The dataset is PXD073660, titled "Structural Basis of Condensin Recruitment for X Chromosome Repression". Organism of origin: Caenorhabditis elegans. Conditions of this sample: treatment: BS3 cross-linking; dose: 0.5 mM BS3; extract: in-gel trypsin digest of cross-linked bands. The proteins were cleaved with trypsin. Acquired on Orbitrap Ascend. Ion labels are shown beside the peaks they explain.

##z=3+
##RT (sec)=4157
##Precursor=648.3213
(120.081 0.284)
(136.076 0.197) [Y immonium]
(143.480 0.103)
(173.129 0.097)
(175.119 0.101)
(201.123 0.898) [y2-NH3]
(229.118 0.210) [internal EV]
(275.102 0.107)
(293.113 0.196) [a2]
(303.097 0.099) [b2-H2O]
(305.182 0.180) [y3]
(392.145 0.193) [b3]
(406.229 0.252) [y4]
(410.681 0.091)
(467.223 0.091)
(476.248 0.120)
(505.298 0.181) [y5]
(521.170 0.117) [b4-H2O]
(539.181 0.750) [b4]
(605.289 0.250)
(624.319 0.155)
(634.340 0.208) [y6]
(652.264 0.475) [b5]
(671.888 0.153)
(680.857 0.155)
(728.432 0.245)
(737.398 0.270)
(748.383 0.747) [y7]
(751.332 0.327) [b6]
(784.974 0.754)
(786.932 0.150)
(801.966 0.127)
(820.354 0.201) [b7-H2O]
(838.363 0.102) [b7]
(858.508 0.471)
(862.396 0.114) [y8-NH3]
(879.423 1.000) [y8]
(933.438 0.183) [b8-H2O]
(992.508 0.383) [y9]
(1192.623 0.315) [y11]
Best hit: [+42.0106]-DYAM[+15.9949]IVSLLMNEVTSAK (prob. 70%) / another sequence or form (prob. 30%)
Neutral mass: 1941.942 Da